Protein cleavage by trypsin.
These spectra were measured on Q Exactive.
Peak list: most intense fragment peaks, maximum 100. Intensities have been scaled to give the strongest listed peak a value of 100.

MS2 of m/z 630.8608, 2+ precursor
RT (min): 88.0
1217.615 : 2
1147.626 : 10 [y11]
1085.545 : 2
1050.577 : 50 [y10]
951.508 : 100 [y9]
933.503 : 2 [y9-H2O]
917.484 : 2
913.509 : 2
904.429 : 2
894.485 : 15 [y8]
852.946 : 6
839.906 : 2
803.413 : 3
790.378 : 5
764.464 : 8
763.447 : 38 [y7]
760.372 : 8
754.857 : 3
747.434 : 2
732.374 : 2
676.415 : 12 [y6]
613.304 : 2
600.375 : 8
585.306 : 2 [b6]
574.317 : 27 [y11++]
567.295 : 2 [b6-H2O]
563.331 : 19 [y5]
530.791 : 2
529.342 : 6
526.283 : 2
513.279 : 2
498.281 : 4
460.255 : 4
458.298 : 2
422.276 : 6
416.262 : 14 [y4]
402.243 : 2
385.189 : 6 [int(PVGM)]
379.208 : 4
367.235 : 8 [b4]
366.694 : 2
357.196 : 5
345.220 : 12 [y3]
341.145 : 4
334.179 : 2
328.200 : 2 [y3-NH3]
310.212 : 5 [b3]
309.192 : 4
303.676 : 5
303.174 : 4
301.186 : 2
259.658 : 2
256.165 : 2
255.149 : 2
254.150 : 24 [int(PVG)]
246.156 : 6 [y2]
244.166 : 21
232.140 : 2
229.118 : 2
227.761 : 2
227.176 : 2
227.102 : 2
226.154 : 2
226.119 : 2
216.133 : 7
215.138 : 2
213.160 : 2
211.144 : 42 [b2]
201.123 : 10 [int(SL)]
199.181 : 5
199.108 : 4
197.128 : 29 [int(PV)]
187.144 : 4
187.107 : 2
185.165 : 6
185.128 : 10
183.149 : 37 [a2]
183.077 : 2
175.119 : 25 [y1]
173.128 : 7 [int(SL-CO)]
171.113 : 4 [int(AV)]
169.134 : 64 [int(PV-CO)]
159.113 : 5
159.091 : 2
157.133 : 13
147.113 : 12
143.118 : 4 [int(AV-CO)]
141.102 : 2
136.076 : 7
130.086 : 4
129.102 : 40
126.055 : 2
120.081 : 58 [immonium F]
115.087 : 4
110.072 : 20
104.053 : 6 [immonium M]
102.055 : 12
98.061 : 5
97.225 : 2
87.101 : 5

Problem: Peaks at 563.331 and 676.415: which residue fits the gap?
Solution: Observed 113.084, residue mass 113.084, matched to leucine or isoleucine (L/I).

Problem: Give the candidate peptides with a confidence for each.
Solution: LPVGMSLFAVAR
Assignment confidence: firm, 99%

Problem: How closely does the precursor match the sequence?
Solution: The error is +0.8 ppm, given a calculated m/z of 630.8603.

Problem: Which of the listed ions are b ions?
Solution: b2, b3, b4 and b6.

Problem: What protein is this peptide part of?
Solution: Pristinamycin I synthase 3 (MXAN_1023, Q1DDI9), residues 431 to 442.

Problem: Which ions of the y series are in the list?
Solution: y1, y2, y3, y4, y5, y6, y7, y8, y9, y10 and y11.